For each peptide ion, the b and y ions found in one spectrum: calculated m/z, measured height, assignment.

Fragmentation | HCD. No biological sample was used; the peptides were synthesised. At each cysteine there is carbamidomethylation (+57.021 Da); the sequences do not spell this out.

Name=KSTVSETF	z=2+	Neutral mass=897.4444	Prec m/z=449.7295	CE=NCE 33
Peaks
(166.086,100) y1+
(216.134,5) b2+
(267.134,25) y2+
(317.182,3) b3+
(367.190,7) b7++
(416.250,10) b4+
(503.282,5) b5+
(632.325,19) b6+
(733.373,17) b7+

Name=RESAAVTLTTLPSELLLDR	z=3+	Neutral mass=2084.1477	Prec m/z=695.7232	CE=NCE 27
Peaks
(175.119,2) y1+
(290.146,1) y2+
(358.190,5) b7++
(403.230,2) y3+
(414.732,5) b8++
(465.256,4) b9++
(471.766,18) y8++
(515.257,2) b5+
(516.314,3) y4+
(528.308,3) y9++
(614.326,8) b6+
(629.398,3) y5+
(715.373,13) b7+
(758.441,2) y6+
(828.457,7) b8+
(845.473,4) y7+
(900.509,2) y17++
(929.505,4) b9+
(942.525,100) y8+
(1030.553,8) b10+
(1055.609,8) y9+
(1143.637,9) b11+
(1156.657,9) y10+
(1257.705,4) y11+

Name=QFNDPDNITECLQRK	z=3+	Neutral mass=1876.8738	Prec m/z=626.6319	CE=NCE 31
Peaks
(147.113,5) y1+
(276.134,5) b2+
(303.214,4) y2+
(352.697,3) y5++
(417.219,3) y6++
(431.272,6) y3+
(467.742,11) y7++
(505.204,3) b4+
(524.284,3) y8++
(544.357,6) y4+
(581.306,15) y9++
(638.819,8) y10++
(687.346,100) y11++
(704.387,15) y5+
(744.859,13) y12++
(801.881,12) y13++
(831.327,2) b7+
(833.430,18) y6+
(875.415,4) y14++
(934.477,36) y7+
(1047.562,4) y8+
(1161.604,3) y9+
(1276.631,2) y10+
(1373.684,1) y11+

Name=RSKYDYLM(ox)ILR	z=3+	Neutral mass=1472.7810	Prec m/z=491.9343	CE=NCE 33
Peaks
(175.119,47) y1+
(244.140,9) b2+
(268.153,9) b4++
(274.665,4) y4++
(288.203,34) y2+
(325.666,49) b5++
(331.207,8) y5++
(372.235,26) b3+
(401.287,74) y3+
(407.198,40) b6++
(463.740,9) b7++
(470.252,6) y7++
(535.299,30) b4+
(537.258,6) b8++
(548.323,96) y4+
(650.326,100) b5+
(661.407,40) y5+
(813.389,36) b6+
(824.470,15) y6+
(926.473,8) b7+
(939.497,8) y7+

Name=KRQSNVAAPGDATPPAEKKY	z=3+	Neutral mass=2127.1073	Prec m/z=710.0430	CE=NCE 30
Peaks
(310.176,11) y2+
(357.206,6) b6++
(392.725,28) b7++
(416.732,61) y7++
(428.243,44) b8++
(438.271,8) y3+
(467.256,6) y8++
(476.770,8) b9++
(505.281,6) b10++
(562.794,22) b11++
(598.313,33) b12++
(637.325,97) y12++
(648.836,56) b13++
(672.843,14) y13++
(697.363,3) b14++
(713.405,6) b6+
(735.404,17) y6+
(784.442,22) b7+
(832.456,100) y7+
(845.929,8) b17++
(855.480,100) b8+
(909.977,6) b18++
(933.504,17) y8+
(1004.541,8) y9+
(1119.568,3) y10+
(1124.581,3) b11+
(1176.589,8) y11+
(1195.618,3) b12+
(1273.642,25) y12+
(1296.666,8) b13+

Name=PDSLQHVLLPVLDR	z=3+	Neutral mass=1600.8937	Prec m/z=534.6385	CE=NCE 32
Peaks
(175.119,19) y1+
(213.087,9) b2+
(290.146,2) y2+
(300.119,4) b3+
(300.179,26) y5++
(339.664,58) b6++
(356.721,2) y6++
(389.198,54) b7++
(403.230,11) y3+
(413.203,2) b4+
(445.740,26) b8++
(502.298,12) y4+
(531.327,6) y9++
(541.262,14) b5+
(550.809,1) b10++
(599.351,100) y5+
(600.343,24) b11++
(678.321,30) b6+
(695.414,10) y12++
(712.435,27) y6+
(752.928,17) y13++
(777.389,13) b7+
(825.519,51) y7+
(890.473,11) b8+
(924.588,13) y8+
(1003.557,5) b9+
(1061.647,5) y9+

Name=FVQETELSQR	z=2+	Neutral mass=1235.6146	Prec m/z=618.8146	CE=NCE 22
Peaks
(175.119,6) y1+
(247.144,40) b2+
(303.178,7) y2+
(367.196,2) y6++
(375.203,30) b3+
(390.210,32) y3+
(495.746,100) y8++
(503.294,22) y4+
(504.245,14) b4+
(545.280,11) y9++
(605.293,8) b5+
(632.336,25) y5+
(733.384,40) y6+
(847.420,7) b7+
(862.427,50) y7+
(934.452,2) b8+
(990.485,67) y8+
(1089.553,2) y9+

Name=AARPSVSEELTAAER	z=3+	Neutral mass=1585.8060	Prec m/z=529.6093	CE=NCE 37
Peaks
(143.081,3) b2+
(175.119,26) y1+
(274.145,2) y5++
(299.183,13) b3+
(304.162,6) y2+
(335.188,3) b7++
(375.199,32) y3+
(399.709,3) b8++
(446.236,54) y4+
(464.230,3) b9++
(483.267,14) b5+
(503.246,6) y9++
(547.283,100) y5+
(571.296,2) b11++
(582.336,29) b6+
(660.367,33) y6+
(669.368,19) b7+
(789.410,16) y7+
(798.410,45) b8+
(918.453,4) y8+
(927.453,61) b9+
(1005.485,2) y9+
(1040.537,5) b10+

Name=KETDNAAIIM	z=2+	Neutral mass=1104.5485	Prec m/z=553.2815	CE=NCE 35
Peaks
(150.058,76) y1+
(258.145,4) b2+
(263.142,69) y2+
(294.635,1) b5++
(330.153,11) b6++
(359.193,3) b3+
(365.672,9) b7++
(474.219,8) b4+
(588.262,9) b5+
(659.299,33) b6+
(730.337,94) b7+
(843.421,100) b8+
(956.505,10) b9+

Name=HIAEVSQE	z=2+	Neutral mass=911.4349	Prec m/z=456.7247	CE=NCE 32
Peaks
(148.060,46) y1+
(251.150,68) b2+
(276.119,6) y2+
(319.169,7) b6++
(322.187,19) b3+
(363.151,2) y3+
(451.230,100) b4+
(550.298,55) b5+
(637.330,16) b6+
(765.389,4) b7+

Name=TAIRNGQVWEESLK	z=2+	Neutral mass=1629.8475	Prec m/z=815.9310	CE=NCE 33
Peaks
(147.113,100) y1+
(173.092,10) b2+
(260.197,58) y2+
(347.229,62) y3+
(476.271,44) y4+
(578.299,13) b10++
(605.314,15) y5+
(741.400,47) b7+
(791.393,38) y6+
(840.469,96) b8+
(1026.548,61) b9+
(1155.591,46) b10+
(1284.633,28) b11+
(1371.665,13) b12+

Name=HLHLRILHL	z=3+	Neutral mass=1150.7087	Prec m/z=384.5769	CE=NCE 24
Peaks
(132.102,31) y1+
(194.608,2) b3++
(251.150,29) b2+
(269.161,9) y2+
(326.219,6) y5++
(329.201,9) b5++
(382.761,2) y6++
(385.743,26) b6++
(388.209,2) b3+
(442.285,74) b7++
(451.290,54) y7++
(495.329,2) y4+
(507.832,50) y8++
(510.814,100) b8++
(651.430,3) y5+
(657.394,1) b5+
(764.514,5) y6+
(770.478,10) b6+
(883.562,22) b7+
(901.573,1) y7+

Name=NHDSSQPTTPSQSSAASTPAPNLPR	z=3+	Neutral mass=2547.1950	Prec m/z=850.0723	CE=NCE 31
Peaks
(175.119,5) y1+
(252.109,11) b2+
(272.172,11) y2+
(298.679,5) y5++
(367.136,6) b3+
(382.724,5) y7++
(385.256,2) y3+
(433.248,2) y8++
(454.168,5) b4+
(499.299,1) y4+
(541.200,6) b5+
(596.352,22) y5+
(640.779,1) b12++
(667.389,5) y6+
(669.259,37) b6+
(684.295,2) b13++
(727.811,1) b14++
(763.329,2) b15++
(764.441,100) y7+
(766.311,2) b7+
(790.905,3) y16++
(865.489,15) y8+
(867.359,6) b8+
(952.521,28) y9+
(968.407,23) b9+
(1023.558,21) y10+
(1094.595,9) y11+
(1152.492,2) b11+
(1181.627,6) y12+
(1268.659,7) y13+
(1280.550,2) b12+
(1483.750,1) y15+
(1580.803,3) y16+

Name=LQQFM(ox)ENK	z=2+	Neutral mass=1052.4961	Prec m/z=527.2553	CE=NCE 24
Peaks
(147.113,17) y1+
(242.150,62) b2+
(261.156,5) y2+
(370.208,9) b3+
(390.198,6) y3+
(406.684,5) y6++
(470.713,15) y7++
(537.234,6) y4+
(684.302,27) y5+
(812.361,100) y6+
(940.419,5) y7+